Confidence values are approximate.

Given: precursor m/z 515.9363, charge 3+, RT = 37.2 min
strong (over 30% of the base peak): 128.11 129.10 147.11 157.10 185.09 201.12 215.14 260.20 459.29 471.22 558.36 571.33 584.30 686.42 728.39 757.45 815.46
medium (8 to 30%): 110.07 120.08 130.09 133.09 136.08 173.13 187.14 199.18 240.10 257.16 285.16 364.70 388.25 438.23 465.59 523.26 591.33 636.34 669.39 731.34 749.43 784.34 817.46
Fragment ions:
147.11	y1
260.20	y2
388.25	y3
459.29	y4
558.36	y5
686.42	y6
815.46	y7
185.09	b2
471.22	b5
584.30	b6
731.34	b7
129.10	y1-H2O
130.09	y1-NH3
669.39	y6-NH3
157.10	a2
Candidate: SPSAQLM(+15.99)EQVAQLK
Assignment confidence: 99%
Modified residues: oxidation on M7; Calculated mass: 1544.7868 Da; Precursor error: +0.1 ppm; Matched intensity: 51%; Backbone bonds with an ion: 10 of 13; Protein: Dynactin subunit 1 (DCTN1, Q14203); Residues: 1180-1193; Protein's organism: Homo sapiens; Neutral mass: 1544.787 Da; Residues the ladder does not order: S1-P2, S3-Q5

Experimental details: Sample organism: Homo sapiens. Experimental condition: strain: A549; material: cells; treatment: TNF-alpha; extract: FLAG-TNF receptor complex pull-down, in-gel digestion; method: SILAC labelling; fraction: 2. enzyme=trypsin. Precursor fragmentation: HCD.